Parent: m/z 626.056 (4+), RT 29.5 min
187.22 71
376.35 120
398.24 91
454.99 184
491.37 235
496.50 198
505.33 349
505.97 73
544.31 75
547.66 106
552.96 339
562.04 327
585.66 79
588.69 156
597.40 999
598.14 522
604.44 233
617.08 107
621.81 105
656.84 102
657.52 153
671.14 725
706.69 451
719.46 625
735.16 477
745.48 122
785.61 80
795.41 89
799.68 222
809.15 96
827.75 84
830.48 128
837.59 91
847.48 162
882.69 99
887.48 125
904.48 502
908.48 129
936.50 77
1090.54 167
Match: GRGASDNHITIAFAGEGQDIDTGAK (98%)
Mods: none | Formula: C104H165N33O39 | Order not shown by the fragments: G1-D6, N7-H8, T22-K25
Annotated peaks:
m/z 376.35: y4+
m/z 398.24: b8++
m/z 454.99: b9++
m/z 491.37: y5+
m/z 505.33: b10++
m/z 544.31: b6+
m/z 562.04: b11++
m/z 597.40: b12++
m/z 604.44: y6+
m/z 621.81: p-H2O++++
m/z 671.14: b13++
m/z 706.69: b14++
m/z 719.46: y7+
m/z 735.16: b15++
m/z 795.41: b8+
m/z 799.68: b16++
m/z 830.48: y8-NH3+
m/z 847.48: y8+
m/z 887.48: y9-NH3+
m/z 904.48: y9+
m/z 908.48: b9+
m/z 1090.54: y11+

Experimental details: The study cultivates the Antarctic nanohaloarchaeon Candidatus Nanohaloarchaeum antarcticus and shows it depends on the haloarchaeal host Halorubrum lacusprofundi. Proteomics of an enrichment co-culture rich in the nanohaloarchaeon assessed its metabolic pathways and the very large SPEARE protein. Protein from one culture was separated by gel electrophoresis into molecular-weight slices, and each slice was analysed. Experimental condition: run type: fraction series; organism: Candidatus Nanohaloarchaeum antarcticus with Halorubrum lacusprofundi (enrichment co-culture); material: cells (whole cell protein extract); extract: SDS-PAGE gel slice, in-gel trypsin digest; fraction: gel slice 52-95 kDa. Proteolysis was carried out with trypsin. The instrument in this experiment was Orbitrap Fusion Lumos. Expect fragment mass errors of up to 0.5 m/z.